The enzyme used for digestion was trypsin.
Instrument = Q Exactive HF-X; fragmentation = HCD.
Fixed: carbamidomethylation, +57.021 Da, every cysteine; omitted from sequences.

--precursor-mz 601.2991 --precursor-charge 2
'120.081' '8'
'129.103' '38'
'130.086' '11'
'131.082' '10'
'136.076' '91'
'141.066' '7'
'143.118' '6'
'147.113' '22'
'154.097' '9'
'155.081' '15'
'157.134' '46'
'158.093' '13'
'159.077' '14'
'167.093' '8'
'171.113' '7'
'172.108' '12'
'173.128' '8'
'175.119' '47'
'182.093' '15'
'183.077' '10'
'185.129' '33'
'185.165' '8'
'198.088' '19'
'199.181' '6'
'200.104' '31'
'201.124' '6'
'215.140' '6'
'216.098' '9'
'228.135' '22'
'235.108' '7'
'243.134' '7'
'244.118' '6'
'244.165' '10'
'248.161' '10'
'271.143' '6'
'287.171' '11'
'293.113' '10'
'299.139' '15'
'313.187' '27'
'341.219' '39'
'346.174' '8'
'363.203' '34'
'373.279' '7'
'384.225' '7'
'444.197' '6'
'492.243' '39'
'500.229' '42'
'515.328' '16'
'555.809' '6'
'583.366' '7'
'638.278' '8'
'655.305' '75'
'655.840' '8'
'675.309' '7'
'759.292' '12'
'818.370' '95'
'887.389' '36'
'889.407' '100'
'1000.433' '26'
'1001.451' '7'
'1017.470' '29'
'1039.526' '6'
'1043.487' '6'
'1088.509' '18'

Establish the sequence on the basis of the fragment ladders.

The 2+ precursor ion, m/z 601.2991, has neutral mass 1200.584 Da.

In the y series, reading runs from the C-terminus and begins at water plus a proton (19.018):
y1 175.119: +156.101 = R
y3 363.203: +188.084 = a gap that may be S + T (this step gives no order)
y4 492.243: +129.040 = E
y5 655.305: +163.062 = Y
y6 818.370: +163.065 = Y
y7 889.407: +71.037 = A
y8 1017.470: +128.063 = Q
y9 1088.509: +71.039 = A
Remainder from the last y ion to MH+: 113.08 = L/I

In the b series, reading runs from the N-terminus and begins at a proton (1.007):
b2 185.129: +184.122 = a gap that may be A + L/I (this step gives no order)
b3 313.187: +128.058 = Q
b4 384.225: +71.038 = A

Together the steps give LAQAYYE[188.084]R, with each open stretch written as its mass. I and L are not distinguished.

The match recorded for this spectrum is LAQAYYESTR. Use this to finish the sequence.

ST weighs 188.080, for the gap of 188.084.
Its calculated mass is 1200.578 Da, and the precursor gives 1200.584.

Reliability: 99%
Ions assigned: 175.119: y1; 363.203: y3; 492.243: y4; 655.305: y5; 818.370: y6; 889.407: y7; 1017.470: y8; 1088.509: y9; 185.129: b2; 313.187: b3; 384.225: b4; 158.093: y1-NH3; 346.174: y3-NH3; 638.278: y5-NH3; 1000.433: y8-NH3; 500.229: y8-H2O(2+); 157.134: a2; 172.108: int AQ-CO; 200.104: int AQ; 235.108: int AY; 271.143: int AQA; 293.113: int YE; 136.076: Y immonium